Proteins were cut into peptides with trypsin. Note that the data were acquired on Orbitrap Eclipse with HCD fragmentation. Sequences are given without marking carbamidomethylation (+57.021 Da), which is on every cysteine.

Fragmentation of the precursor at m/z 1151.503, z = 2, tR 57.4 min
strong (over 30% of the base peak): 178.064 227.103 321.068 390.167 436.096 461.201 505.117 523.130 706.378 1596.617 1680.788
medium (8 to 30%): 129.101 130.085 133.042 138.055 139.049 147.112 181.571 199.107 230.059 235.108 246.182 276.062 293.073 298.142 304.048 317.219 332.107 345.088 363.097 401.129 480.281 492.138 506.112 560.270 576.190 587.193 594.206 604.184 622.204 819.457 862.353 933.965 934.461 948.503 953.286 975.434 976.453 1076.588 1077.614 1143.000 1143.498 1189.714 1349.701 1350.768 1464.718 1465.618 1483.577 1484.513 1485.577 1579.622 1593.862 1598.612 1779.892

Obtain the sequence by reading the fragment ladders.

The precursor m/z of 1151.503 at charge 2+ translates to a neutral mass of 2300.991 Da.

y ladder, starting at 19.018 for water plus a proton, read from the C-terminus:
y1 147.112: +128.094 = K
y2 246.182: +99.070 = V
y3 317.219: +71.037 = A
y4 480.281: +163.062 = Y
y6 706.378: +226.097 = a gap (could be E + P, in either order)
y7 819.457: +113.079 = L/I
y8 948.503: +129.046 = E
y9 1076.588: +128.085 = K
y11 1349.701: +273.113 = a gap (could be C(+57.02) + L/I, or S + W, in either order)
y12 1464.718: +115.017 = D
y14 1680.788: +216.070 = a gap (could be D + T, or E + S, in either order)
Gap from the last y ion to MH+: 621.21 = a gap of unknown composition

The b ions, taken from the N-terminus, build up from a proton (1.007):
b2 321.068: +320.061 = perhaps C(+57.02) + C(+57.02)
b3 436.096: +115.028 = D
b4 523.130: +87.034 = S
b5 622.204: +99.074 = V
b(n) 1483.577: +861.373 = a gap of unknown composition

Together the steps give <320.061>DSV<216.070>D<273.113>KEL<226.097>YAVK, with each open stretch written as its mass. Read L as L or I.

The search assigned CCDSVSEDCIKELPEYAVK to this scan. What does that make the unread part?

Gap 320.061 -> C[Carbamidomethyl]C[Carbamidomethyl] (320.061)
Gap 216.070 -> SE (216.075)
Gap 273.113 -> C[Carbamidomethyl]I (273.115)
Gap 226.097 -> PE (226.095)
Peptide mass: 2300.996 Da (calculated).

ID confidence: very strong, 99%
Marked peaks:
mz,ion
147.112,y1
246.182,y2
317.219,y3
480.281,y4
706.378,y6
819.457,y7
948.503,y8
1076.588,y9
1349.701,y11
1464.718,y12
1680.788,y14
1779.892,y15
933.965,y16 2+
321.068,b2
436.096,b3
523.130,b4
622.204,b5
953.286,b8
1483.577,b12
1596.617,b13
129.101,y1-H2O
130.085,y1-NH3
505.117,b4-H2O
604.184,b5-H2O
1579.622,b13-NH3
133.042,a1
293.073,a2
1143.000,p-NH3 2+
199.107,internal-PE-CO
227.103,internal-PE
235.108,internal-YA
332.107,internal-SED
345.088,internal-CDS-H2O
363.097,internal-CDS
390.167,internal-PEY
461.201,internal-PEYA
492.138,internal-SEDC
560.270,internal-PEYAV
934.461,y16 2+ isotope
1143.498,p-NH3 2+ isotope